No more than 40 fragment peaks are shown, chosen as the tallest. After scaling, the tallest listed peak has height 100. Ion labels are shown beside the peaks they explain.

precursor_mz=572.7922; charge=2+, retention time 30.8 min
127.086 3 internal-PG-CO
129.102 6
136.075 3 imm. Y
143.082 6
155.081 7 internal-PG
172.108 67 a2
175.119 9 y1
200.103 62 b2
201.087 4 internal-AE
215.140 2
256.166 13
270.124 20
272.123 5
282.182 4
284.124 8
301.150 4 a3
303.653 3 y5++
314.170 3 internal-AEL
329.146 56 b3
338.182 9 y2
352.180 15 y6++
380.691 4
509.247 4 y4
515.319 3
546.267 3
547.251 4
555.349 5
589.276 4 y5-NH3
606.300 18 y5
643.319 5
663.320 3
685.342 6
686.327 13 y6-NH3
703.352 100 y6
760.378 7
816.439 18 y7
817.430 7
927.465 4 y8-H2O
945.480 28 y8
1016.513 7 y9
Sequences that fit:
* (+57.02)-AAELPPGNYR (0.90)
PTMs: carbamidomethylation on the N-terminus | Molecular formula: C50H77N15O16 | Precursor mass error: +2.2 ppm | Precursor neutral mass: 1143.570 Da

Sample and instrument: The biological source of the sample is Homo sapiens. The peptides come from proteins digested with trypsin. The measurements used Q Exactive as the mass spectrometer and HCD for fragmentation.